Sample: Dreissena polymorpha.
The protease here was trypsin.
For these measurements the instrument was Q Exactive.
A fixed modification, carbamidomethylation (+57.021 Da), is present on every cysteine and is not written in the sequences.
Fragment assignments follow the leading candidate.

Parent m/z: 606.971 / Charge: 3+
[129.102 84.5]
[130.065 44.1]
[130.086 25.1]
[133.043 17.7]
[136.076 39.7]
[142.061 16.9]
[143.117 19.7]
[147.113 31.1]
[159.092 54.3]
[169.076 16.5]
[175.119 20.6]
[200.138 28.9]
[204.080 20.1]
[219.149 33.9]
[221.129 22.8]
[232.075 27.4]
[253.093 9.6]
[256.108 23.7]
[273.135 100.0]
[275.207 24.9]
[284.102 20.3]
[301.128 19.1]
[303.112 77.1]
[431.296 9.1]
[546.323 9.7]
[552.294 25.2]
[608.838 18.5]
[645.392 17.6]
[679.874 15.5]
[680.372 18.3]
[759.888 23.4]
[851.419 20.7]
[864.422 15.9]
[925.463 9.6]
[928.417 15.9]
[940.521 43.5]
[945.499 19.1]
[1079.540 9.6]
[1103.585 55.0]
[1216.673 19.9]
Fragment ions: 147.11 -> y1 +K, 275.21 -> y2 +K, 431.30 -> y4 +GV, 546.32 -> y5 +D, 645.39 -> y6 +V, 940.52 -> y9 +GTH, 1103.59 -> y10 +Y, 552.29 -> y10^2+, 1216.67 -> y11 +L, 608.84 -> y11^2+, 679.87 -> y13^2+ +AA, 759.89 -> y14^2+ +C, 301.13 -> b2 +NW, 129.10 -> y1-H2O, 130.09 -> y1-NH3, 284.10 -> b2-NH3, 273.14 -> a2, 204.08 -> internal-CA-CO, 232.08 -> internal-CA, 303.11 -> internal-CAA, 133.04 -> immonium C(cam), 136.08 -> immonium Y, 159.09 -> immonium W, 680.37 -> y13^2+ isotope
Best candidate: NWCAALYGTHVDGVKK [confident, 99%]
Explained intensity: 71%; Backbone bonds with an ion: 10 of 15; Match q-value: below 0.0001; Protein: Uncharacterized protein (DPMN_101509, A0A9D4R964); Precursor neutral mass: 1817.891 Da; Order not shown by the fragments: N1-W2, G8-H10, G13-V14